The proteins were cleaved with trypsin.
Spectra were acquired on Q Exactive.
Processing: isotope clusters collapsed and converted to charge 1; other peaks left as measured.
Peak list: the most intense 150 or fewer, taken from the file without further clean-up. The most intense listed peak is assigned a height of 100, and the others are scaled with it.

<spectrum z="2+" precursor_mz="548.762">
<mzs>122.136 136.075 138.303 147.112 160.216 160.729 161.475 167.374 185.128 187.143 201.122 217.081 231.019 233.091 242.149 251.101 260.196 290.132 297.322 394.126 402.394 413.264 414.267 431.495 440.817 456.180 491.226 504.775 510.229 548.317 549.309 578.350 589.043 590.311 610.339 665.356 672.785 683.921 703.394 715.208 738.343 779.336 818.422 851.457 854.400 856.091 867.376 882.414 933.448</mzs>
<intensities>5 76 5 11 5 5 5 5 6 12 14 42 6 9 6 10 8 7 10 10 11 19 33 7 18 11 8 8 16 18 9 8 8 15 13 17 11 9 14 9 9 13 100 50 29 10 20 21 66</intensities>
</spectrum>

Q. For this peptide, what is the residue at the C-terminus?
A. K, that is, lysine.

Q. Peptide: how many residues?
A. Its length is 9 residues.

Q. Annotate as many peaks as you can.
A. 147.112 -> y1; 260.196 -> y2; 590.311 -> y5; 703.394 -> y6; 818.422 -> y7; 933.448 -> y8; 394.126 -> b3; 251.101 -> a2; 136.075 -> immonium Y

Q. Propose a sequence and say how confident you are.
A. YDDINESLK
Reliability: 99%

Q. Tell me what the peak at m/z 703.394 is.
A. The m/z 703.394 peak is y6, meaning the last 6 residues (INESLK), charge 1+.

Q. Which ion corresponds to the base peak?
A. For m/z 818.422, the assignment is y7: the last 7 residues (DINESLK), charge 1+.